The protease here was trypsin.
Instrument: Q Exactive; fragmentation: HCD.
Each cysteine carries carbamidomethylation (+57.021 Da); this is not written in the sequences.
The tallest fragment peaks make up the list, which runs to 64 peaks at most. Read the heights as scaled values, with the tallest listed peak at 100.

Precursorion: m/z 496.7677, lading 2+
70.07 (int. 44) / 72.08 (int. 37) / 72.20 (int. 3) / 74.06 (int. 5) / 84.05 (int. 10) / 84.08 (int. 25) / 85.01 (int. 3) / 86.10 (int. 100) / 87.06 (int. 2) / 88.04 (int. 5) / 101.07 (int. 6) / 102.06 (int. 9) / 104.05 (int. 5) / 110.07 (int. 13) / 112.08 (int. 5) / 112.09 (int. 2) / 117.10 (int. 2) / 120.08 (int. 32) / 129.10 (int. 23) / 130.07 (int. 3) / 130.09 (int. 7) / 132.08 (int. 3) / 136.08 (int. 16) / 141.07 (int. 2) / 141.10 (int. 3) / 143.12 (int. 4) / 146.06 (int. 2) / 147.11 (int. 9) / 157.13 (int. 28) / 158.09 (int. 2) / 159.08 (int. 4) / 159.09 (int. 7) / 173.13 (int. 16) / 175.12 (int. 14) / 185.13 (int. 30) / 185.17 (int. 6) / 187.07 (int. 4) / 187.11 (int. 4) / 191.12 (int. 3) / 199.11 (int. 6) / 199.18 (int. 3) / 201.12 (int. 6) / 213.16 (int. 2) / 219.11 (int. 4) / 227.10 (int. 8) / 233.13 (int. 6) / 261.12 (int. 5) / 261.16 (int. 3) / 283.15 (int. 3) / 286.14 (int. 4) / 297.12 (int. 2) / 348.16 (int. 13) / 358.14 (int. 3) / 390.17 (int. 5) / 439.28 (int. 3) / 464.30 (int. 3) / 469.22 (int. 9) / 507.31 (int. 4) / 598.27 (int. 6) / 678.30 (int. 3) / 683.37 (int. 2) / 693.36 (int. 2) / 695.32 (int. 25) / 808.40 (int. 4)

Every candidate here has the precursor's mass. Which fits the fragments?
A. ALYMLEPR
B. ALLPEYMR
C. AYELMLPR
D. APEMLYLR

B, peptide ALLPEYMR. Count the b and y ions that match: 3 for A, 7 for B, 1 for C and 1 for D.

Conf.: 98%
Peak labels:
- y1 +R, 175.12
- y3 +YM, 469.22
- y4 +E, 598.27
- y5 +P, 695.32
- y5^2, 348.16
- y6 +L, 808.40
- b2 +AL, 185.13
- y1-NH3, 158.09
- y5-NH3, 678.30
- a2, 157.13
- int(PE-CO), 199.11
- int(PE), 227.10
- int(PEY), 390.17
- imm. P, 70.07
- imm. E-H2O, 84.05
- imm. L/I, 86.10
- imm. E, 102.06
- imm. M, 104.05
- imm. R-NH3, 112.09
- imm. Y, 136.08